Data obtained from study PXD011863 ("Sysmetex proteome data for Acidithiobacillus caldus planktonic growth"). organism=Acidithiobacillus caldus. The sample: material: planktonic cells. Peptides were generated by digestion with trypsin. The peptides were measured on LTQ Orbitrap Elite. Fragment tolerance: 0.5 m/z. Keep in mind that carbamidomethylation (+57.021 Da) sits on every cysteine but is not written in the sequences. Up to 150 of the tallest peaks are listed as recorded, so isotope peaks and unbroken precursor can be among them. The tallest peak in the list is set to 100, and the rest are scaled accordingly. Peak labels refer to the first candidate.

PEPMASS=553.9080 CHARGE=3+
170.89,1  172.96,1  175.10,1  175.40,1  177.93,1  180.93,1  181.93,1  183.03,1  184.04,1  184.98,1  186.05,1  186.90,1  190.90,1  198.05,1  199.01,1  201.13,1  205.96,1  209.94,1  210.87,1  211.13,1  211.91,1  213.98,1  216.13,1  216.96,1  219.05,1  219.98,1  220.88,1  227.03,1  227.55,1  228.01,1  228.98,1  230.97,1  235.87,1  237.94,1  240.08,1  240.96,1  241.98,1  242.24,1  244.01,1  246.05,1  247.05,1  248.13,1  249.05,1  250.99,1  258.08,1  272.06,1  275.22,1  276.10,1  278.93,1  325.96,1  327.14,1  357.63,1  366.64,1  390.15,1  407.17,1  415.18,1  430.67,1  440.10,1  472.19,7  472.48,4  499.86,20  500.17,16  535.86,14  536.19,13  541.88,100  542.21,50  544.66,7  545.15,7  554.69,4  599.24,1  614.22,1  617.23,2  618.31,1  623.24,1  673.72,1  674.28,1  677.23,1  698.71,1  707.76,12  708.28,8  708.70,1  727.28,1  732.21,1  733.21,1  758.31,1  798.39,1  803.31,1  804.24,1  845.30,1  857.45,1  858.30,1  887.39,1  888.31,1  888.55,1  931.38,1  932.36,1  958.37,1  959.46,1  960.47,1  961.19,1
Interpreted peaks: 472.19 is b5 | 472.48 is y14³⁺ | 499.86 is y15-H2O³⁺ | 707.76 is y14²⁺
Best match: GSTPEGKAEADSDTASH
ID confidence: 0.90
Modified residues: none; Formula: C65H102N20O31; Matched intensity: 15%; Source protein: Phage shock protein A (BAE27_15625, A0A1E7YIJ3); Species: Acidithiobacillus caldus; Measured neutral mass: 1658.702 Da